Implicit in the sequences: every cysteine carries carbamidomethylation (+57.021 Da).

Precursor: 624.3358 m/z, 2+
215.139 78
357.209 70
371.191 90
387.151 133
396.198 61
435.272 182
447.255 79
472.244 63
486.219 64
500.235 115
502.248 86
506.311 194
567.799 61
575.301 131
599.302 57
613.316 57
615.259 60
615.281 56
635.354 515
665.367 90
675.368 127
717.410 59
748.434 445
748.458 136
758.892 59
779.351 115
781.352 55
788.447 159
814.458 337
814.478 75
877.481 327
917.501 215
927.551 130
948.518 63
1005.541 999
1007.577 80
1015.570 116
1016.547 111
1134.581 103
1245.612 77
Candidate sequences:
1) LEGAEIEAFLR | 99%
Mods: none
Formula: C56H90N14O18
Matched intensity: 57%
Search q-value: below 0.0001
Protein's organism: Mus musculus
Neutral mass: 1246.657 Da
Order not fixed by the main ion series: F9-R11
Peak annotations: {"1005.541": "y9", "635.354": "y5", "748.434": "y6", "877.481": "y7", "506.311": "y4", "435.272": "y3", "387.151": "internal-EGAE", "500.235": "b5", "1134.581": "y10", "371.191": "b4", "215.139": "a2", "472.244": "a5", "948.518": "y8", "567.799": "y10^2", "613.316": "b6"}

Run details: Sample: Mus musculus. Conditions of this sample: material: bone marrow myeloma cells; treatment: immunoprecipitation with anti-YBX1 antibody; extract: YBX1 immunoprecipitate, in-gel trypsin digest. Digestion: trypsin. Recorded with CID fragmentation (instrument: Q Exactive HF).